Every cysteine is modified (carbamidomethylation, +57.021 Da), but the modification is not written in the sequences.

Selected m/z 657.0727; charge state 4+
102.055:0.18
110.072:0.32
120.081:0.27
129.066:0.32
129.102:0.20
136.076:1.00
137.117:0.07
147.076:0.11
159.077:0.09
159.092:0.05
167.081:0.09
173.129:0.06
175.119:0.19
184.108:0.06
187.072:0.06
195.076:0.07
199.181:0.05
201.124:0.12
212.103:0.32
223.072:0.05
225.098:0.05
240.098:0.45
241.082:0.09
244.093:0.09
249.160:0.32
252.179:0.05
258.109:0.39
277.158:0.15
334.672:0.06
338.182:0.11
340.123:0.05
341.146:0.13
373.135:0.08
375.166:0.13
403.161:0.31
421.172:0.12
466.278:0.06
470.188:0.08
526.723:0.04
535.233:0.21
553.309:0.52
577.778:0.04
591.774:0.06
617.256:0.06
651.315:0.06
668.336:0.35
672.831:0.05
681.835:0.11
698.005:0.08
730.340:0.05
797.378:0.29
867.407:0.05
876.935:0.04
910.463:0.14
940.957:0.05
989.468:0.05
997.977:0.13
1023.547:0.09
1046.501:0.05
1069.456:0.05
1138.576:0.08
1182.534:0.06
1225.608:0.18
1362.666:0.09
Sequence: EQYIPNEEFLHSDLLEDSKYR 99%
Modified residues: none; Molecular formula: C117H173N29O40; Monoisotopic mass: 2624.2395 Da; Intensity explained: 75%; Protein match: Arylamine N-acetyltransferase 1 (NAT1, P18440); Protein's organism: Homo sapiens; Observed mass: 2624.262 Da; Order not shown by the fragments: E1-Q2, E7-L10
Peak labels:
102.055:0.18 "a1"
110.072:0.32 "immonium H"
120.081:0.27 "immonium F"
129.066:0.32 "none"
129.102:0.20 "none"
136.076:1.00 "immonium Y"
137.117:0.07 "none"
147.076:0.11 "none"
159.077:0.09 "none"
159.092:0.05 "none"
167.081:0.09 "none"
173.129:0.06 "none"
175.119:0.19 "y1"
184.108:0.06 "internal-PN-CO"
187.072:0.06 "none"
195.076:0.07 "none"
199.181:0.05 "none"
201.124:0.12 "none"
212.103:0.32 "internal-PN"
223.072:0.05 "none"
225.098:0.05 "internal-HS"
240.098:0.45 "b2-H2O"
241.082:0.09 "b2-NH3"
244.093:0.09 "internal-NE"
249.160:0.32 "none"
252.179:0.05 "none"
258.109:0.39 "b2"
277.158:0.15 "y4^2"
334.672:0.06 "y5^2"
338.182:0.11 "y2"
340.123:0.05 "internal-HSD"
341.146:0.13 "internal-PNE"
373.135:0.08 "internal-NEE"
375.166:0.13 "none"
403.161:0.31 "b3-H2O"
421.172:0.12 "b3"
466.278:0.06 "y3"
470.188:0.08 "internal-PNEE"
526.723:0.04 "none"
535.233:0.21 "none"
553.309:0.52 "y4"
577.778:0.04 "none"
591.774:0.06 "none"
617.256:0.06 "internal-PNEEF"
651.315:0.06 "y5-NH3"
668.336:0.35 "y5"
672.831:0.05 "y11-H2O^2"
681.835:0.11 "y11^2"
698.005:0.08 "y17^3"
730.340:0.05 "internal-PNEEFL"
797.378:0.29 "y6"
867.407:0.05 "none"
876.935:0.04 "none"
910.463:0.14 "y7"
940.957:0.05 "y15^2"
989.468:0.05 "y16-NH3^2"
997.977:0.13 "y16^2"
1023.547:0.09 "y8"
1046.501:0.05 "y17^2"
1069.456:0.05 "none"
1138.576:0.08 "y9"
1182.534:0.06 "none"
1225.608:0.18 "y10"
1362.666:0.09 "y11"

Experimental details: Taxon: Homo sapiens. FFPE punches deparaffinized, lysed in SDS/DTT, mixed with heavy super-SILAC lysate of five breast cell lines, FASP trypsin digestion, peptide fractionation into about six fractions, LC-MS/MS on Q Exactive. The sample: material: breast tumour tissue (FFPE) spiked with super-SILAC mix. The protease here was trypsin. The data were collected using HCD fragmentation.